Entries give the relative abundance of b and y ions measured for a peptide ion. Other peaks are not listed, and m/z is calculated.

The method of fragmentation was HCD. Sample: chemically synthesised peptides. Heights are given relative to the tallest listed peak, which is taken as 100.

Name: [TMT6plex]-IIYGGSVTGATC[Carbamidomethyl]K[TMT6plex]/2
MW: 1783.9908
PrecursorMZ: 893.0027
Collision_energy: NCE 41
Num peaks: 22
343.254 100 b(1)
376.276 22 y(1)
456.338 47 b(2)
536.306 22 y(2)
619.402 14 b(3)
637.354 21 y(3)
676.423 9 b(4)
708.391 8 y(4)
733.445 10 b(5)
765.413 17 y(5)
820.477 17 b(6)
866.460 16 y(6)
919.545 5 b(7)
965.529 4 y(7)
1020.593 3 b(8)
1052.561 3 y(8)
1077.614 4 b(9)
1109.582 3 y(9)
1148.651 4 b(10)
1166.604 8 y(10)
1329.667 6 y(11)
1442.751 2 y(12)

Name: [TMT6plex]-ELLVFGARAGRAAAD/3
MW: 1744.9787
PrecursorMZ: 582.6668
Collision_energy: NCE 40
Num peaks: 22
134.045 16 y(1)
205.082 14 y(2)
359.213 29 b(1)
394.212 1 y(8)²⁺
429.731 2 y(9)²⁺
458.241 4 y(10)²⁺
472.297 63 b(2)
503.257 2 y(5)
531.776 5 y(11)²⁺
558.342 7 b(8)²⁺
560.279 11 y(6)
581.310 6 y(12)²⁺
585.381 100 b(3)
622.372 5 b(10)²⁺
631.316 24 y(7)
637.852 8 y(13)²⁺
684.449 49 b(4)
694.394 20 y(14)²⁺
787.417 4 y(8)
831.518 4 b(5)
888.539 4 b(6)
959.576 2 b(7)

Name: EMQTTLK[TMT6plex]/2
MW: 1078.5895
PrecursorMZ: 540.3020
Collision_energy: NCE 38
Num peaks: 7
261.090 3 b(2)
376.276 100 y(1)
389.149 6 b(3)
489.360 60 y(2)
590.407 44 y(3)
691.455 51 y(4)
819.514 7 y(5)

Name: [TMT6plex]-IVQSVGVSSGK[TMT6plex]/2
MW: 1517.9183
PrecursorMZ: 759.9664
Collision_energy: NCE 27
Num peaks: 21
343.254 100 b(1)
376.276 13 y(1)
433.297 17 y(2)
442.323 72 b(2)
520.329 19 y(3)
570.381 52 b(3)
588.843 4 y(10)²⁺
607.361 57 y(4)
657.413 38 b(4)
706.430 17 y(5)
756.482 61 b(5)
763.451 97 y(6)
813.503 20 b(6)
862.520 23 y(7)
912.572 27 b(7)
949.552 38 y(8)
999.604 8 b(8)
1077.610 37 y(9)
1086.636 6 b(9)
1143.657 4 b(10)
1176.679 47 y(10)

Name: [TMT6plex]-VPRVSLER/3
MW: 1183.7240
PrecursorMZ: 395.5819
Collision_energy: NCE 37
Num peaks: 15
175.119 83 y(1)
291.700 27 b(3)²⁺
304.162 16 y(2)
329.239 100 b(1)
341.234 2 b(4)²⁺
384.750 24 b(5)²⁺
417.246 18 y(3)
426.291 3 b(2)
428.754 53 y(7)²⁺
441.292 10 b(6)²⁺
504.278 74 y(4)
505.813 18 b(7)²⁺
603.346 38 y(5)
768.493 1 b(5)
856.500 3 y(7)

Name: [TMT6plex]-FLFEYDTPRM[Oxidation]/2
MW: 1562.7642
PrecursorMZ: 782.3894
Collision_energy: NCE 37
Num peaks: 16
166.053 3 y(1)
377.239 61 b(1)
419.207 5 y(3)
490.323 50 b(2)
520.255 23 y(4)
635.282 1 y(5)
637.391 31 b(3)
699.866 16 b(9)²⁺
766.434 54 b(4)
798.345 3 y(6)
929.497 16 b(5)
1044.524 100 b(6)
1074.456 3 y(8)
1145.572 23 b(7)
1187.540 3 y(9)
1242.624 2 b(8)

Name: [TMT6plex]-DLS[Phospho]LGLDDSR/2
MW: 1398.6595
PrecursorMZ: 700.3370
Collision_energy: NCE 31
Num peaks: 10
175.119 15 y(1)
262.151 100 y(2)
345.197 33 b(1)
377.178 20 y(3)
458.281 11 b(2)
492.205 3 y(4)
605.289 1 y(5)
662.310 6 y(6)
775.394 8 y(7)
1138.523 3 b(8)